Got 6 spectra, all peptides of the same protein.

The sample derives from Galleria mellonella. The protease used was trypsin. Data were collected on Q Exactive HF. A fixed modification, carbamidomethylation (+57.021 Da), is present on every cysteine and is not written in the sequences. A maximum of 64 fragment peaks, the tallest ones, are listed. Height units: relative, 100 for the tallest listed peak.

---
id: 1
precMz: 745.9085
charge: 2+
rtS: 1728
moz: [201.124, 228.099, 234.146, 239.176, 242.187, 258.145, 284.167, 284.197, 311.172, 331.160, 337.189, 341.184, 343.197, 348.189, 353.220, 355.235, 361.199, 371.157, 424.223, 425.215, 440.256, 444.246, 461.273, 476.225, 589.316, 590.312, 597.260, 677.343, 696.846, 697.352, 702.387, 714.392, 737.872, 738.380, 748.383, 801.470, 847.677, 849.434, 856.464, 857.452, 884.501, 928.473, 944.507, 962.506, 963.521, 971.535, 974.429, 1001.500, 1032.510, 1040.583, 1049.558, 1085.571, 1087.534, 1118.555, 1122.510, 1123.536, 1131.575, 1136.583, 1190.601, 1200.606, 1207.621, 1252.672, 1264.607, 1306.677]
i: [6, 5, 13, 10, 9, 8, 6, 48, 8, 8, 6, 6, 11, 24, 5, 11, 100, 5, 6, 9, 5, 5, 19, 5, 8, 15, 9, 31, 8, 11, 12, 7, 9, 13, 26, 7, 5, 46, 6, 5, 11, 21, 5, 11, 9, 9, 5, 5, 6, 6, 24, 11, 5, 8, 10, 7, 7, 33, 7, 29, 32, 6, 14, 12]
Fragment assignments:
201.124: internal-SL
234.146: y2
258.145: internal-VAS
284.197: b3
331.160: y3-17
348.189: y3
355.235: b4
425.215: y8(2+)
444.246: y4-17
461.273: y4
590.312: y5
677.343: y6
748.383: y7
849.434: y8
944.507: y9-18
962.506: y9
1032.510: y10-17
1049.558: y10
1118.555: y11-18
1136.583: y11
1190.601: y12-17
1207.621: y12
1306.677: y13
Candidates:
1. AIVASSLTASEINSK	very strong
Apparently also in the isolation window: VKDNSM(ox)VIIDWR, charge 2, m/z 746.38; its peaks: b3 343.197, y2 361.199, y3 476.225, b10 1131.575, y10 1264.607

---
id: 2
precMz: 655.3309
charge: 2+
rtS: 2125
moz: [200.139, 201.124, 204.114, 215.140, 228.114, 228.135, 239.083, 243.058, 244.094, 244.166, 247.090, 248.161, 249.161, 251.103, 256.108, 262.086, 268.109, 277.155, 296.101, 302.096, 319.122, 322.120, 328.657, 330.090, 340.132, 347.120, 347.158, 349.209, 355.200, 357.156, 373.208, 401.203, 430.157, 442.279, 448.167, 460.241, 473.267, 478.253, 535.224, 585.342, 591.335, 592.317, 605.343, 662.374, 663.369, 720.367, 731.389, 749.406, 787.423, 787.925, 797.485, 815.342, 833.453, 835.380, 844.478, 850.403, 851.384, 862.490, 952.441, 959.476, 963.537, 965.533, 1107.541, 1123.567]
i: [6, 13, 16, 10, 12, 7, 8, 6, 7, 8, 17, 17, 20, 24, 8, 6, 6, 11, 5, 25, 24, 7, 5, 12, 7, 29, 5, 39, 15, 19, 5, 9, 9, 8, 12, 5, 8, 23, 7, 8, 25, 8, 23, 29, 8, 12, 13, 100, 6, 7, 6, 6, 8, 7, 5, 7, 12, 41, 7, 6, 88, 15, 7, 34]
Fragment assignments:
201.124: internal-IS
215.140: internal-TI
248.161: y2
262.086: internal-CT
319.122: a2
347.120: b2
349.209: y3
373.208: internal-TISA
401.203: internal-SALE
430.157: b3-18
448.167: b3
460.241: y4-18
473.267: y9-18(2+)
478.253: y4
591.335: y5
662.374: y6
731.389: y7-18
749.406: y7
844.478: y8-18
862.490: y8
963.537: y9
1123.567: y10
Candidates:
1. WCTISALETTK	very strong

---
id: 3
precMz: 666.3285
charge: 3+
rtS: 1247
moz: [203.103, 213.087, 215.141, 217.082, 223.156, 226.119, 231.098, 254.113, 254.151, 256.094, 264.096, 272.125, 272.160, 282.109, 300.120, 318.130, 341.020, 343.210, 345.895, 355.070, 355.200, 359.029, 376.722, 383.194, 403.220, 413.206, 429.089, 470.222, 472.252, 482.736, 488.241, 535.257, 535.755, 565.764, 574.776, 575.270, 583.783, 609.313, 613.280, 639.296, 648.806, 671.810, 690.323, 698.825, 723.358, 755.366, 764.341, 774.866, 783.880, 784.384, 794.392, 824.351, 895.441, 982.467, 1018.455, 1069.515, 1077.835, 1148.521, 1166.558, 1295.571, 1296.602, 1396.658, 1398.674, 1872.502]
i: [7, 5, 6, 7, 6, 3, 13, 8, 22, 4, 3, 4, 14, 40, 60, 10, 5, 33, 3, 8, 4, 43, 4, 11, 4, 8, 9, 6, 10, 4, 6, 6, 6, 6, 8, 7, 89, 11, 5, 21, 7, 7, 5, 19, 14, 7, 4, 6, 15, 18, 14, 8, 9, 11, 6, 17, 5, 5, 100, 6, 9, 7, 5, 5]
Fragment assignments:
203.103: internal-TT
213.087: internal-TE-18
215.141: internal-TI
217.082: b2
231.098: internal-TE
254.113: internal-PSS-18
254.151: internal-TIG-18
272.125: internal-PSS
272.160: internal-TIG
300.120: b3-18
318.130: b3
343.210: y3
413.206: b4-18
470.222: b5-18
472.252: y4
482.736: y9-18(2+)
488.241: b5
535.257: y10(2+)
535.755: y10(2+) iso1
574.776: y11-18(2+)
575.270: y11-17(2+)
583.783: y11(2+)
609.313: y5
639.296: y12-18(2+)
690.323: y13-17(2+)
698.825: y13(2+)
723.358: y6
755.366: y14(2+)
783.880: y15(2+)
784.384: y15(2+) iso1
794.392: y7
895.441: y8
982.467: y9
1069.515: y10
1166.558: y11
1396.658: y13
Candidates:
1. DTTIGITEPSSTANHEPAR	very strong

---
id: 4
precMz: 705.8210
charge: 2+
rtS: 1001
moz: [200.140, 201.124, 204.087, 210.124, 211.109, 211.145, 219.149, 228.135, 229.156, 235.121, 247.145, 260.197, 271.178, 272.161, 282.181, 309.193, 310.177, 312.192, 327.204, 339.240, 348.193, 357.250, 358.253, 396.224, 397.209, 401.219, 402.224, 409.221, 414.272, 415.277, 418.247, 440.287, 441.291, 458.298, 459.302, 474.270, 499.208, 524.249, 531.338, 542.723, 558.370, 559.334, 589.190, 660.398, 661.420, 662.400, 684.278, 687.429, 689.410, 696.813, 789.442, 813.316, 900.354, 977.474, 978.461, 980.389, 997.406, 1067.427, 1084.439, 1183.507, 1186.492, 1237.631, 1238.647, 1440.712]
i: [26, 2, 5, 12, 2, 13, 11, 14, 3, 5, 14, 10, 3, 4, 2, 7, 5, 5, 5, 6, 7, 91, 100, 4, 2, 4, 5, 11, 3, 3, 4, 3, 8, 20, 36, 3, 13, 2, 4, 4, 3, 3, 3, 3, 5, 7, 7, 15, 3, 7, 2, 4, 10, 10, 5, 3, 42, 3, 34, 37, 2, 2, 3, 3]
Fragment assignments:
200.140: a2
210.124: b2-18
211.109: b2-17
228.135: b2
309.193: b3-18
310.177: b3-17
327.204: b3
396.224: b4-18
397.209: b4-17
409.221: y3
499.208: y8(2+)
524.249: y4
542.723: y9(2+)
589.190: internal-PSECD
684.278: y5
696.813: precursor-18(2+)
813.316: y6
900.354: y7
980.389: y8-17
997.406: y8
1084.439: y9
1183.507: y10
Candidates:
1. QVVSPSECDYAR	very strong

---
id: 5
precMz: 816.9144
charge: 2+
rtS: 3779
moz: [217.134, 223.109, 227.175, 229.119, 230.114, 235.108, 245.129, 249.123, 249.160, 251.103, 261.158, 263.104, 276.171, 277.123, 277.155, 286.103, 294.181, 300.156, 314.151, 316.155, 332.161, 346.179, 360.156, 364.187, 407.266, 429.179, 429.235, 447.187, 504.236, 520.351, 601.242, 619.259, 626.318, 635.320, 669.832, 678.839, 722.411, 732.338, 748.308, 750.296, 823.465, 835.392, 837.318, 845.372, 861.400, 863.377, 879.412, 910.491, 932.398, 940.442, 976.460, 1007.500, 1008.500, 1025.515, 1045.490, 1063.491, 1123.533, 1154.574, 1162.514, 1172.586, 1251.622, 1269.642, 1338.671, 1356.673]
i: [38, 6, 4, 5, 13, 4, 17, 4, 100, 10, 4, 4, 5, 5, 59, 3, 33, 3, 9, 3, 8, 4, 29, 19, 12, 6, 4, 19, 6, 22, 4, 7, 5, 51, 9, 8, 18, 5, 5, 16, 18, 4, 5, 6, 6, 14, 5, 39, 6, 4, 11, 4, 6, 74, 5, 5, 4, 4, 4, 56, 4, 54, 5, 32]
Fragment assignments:
217.134: internal-PF-28
223.109: internal-YS-28
227.175: internal-LL
229.119: internal-DL
235.108: internal-FD-28
245.129: internal-PF
249.160: a2
251.103: internal-YS
263.104: internal-FD
276.171: y2-18
277.155: b2
294.181: y2
314.151: internal-SPF-18
332.161: internal-SPF
346.179: b3-18
360.156: internal-PFD
364.187: b3
407.266: y3
429.235: internal-SDLL
447.187: internal-SPFD
520.351: y4
626.318: y11-18(2+)
635.320: y11(2+)
669.832: y12-18(2+)
678.839: y12(2+)
722.411: y6
823.465: y7
910.491: y8
1007.500: y9-18
1008.500: y9-17
1025.515: y9
1154.574: y10-18
1172.586: y10
1251.622: y11-18
1269.642: y11
1338.671: y12-18
1356.673: y12
Candidates:
1. LYSPFDSTSDLLFK	very strong

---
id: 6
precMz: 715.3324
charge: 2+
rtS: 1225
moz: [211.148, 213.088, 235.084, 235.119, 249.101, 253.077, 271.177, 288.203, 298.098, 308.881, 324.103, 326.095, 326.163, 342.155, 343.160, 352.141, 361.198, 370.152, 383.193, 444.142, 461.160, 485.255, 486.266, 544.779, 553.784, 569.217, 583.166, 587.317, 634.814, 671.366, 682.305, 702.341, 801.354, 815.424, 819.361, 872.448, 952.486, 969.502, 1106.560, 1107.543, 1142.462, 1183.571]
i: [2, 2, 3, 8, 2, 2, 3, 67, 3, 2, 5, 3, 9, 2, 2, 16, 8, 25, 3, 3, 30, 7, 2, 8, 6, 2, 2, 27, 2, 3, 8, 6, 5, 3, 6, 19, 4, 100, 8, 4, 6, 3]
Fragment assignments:
213.088: internal-PD
235.119: internal-HP
271.177: y2-17
288.203: y2
298.098: internal-CH
324.103: b2
343.160: y6-17(2+)
383.193: internal-PGLD
461.160: b3
485.255: y9(2+)
544.779: y10-18(2+)
553.784: y10(2+)
587.317: y5
702.341: y6
815.424: y7
872.448: y8
969.502: y9
1106.560: y10
1142.462: b10
Candidates:
1. YCHPGLDSPDLR	very strong

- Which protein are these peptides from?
  Transferrin-like (LOC113510177, A0A6J1W917).

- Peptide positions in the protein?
  YCHPGLDSPDLR (123-134), AIVASSLTASEINSK (299-313), WCTISALETTK (377-387), QVVSPSECDYAR (504-515), LYSPFDSTSDLLFK (680-693), DTTIGITEPSSTANHEPAR (694-712).

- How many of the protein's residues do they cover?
  83 of 758 residues (11%).